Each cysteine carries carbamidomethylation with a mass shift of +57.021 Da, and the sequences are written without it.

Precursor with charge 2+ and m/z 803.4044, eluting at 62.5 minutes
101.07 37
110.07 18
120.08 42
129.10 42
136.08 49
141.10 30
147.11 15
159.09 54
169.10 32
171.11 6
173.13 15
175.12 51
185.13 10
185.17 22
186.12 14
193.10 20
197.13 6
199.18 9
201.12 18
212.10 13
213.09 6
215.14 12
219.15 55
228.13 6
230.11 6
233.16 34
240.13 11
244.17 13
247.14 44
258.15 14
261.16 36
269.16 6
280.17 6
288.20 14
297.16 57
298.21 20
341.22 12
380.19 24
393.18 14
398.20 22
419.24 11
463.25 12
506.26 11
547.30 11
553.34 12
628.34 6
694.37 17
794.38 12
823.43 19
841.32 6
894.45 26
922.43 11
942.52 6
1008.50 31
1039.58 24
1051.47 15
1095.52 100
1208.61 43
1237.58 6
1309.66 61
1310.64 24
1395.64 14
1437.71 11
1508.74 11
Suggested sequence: PAQTLSNAEFQMLR
Confidence in the match: 0.99
Modified residues: none | Molecular formula: C69H112N20O22S | Calculated monoisotopic mass: 1604.7981 Da | Mass error: -2.4 ppm | Backbone bonds with an ion: 13 of 13 | Protein's organism: Homo sapiens | Observed mass: 1604.794 Da | Order taken from the database: none
Annotated peaks:
y1: 175.12
y2: 288.20
y3: 419.24
y4: 547.30
y5: 694.37
y6: 823.43
y7: 894.45
y8: 1008.50
y9: 1095.52
y10: 1208.61
y11: 1309.66
y12: 1437.71
y13: 1508.74
b2: 169.10
b3: 297.16
b4: 398.20
b4-18: 380.19
a2: 141.10
a3: 269.16
internal LS-28: 173.13
internal TL-18: 197.13
internal LS: 201.12
internal QT-18: 212.10
internal TL: 215.14
internal QT: 230.11
imm(Q): 101.07
imm(F): 120.08

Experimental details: Sampled organism(s): Homo sapiens. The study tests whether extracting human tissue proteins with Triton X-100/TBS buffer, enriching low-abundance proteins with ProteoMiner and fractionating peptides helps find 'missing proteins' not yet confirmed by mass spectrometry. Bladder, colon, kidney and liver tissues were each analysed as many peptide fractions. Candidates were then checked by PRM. Fragmentation | HCD.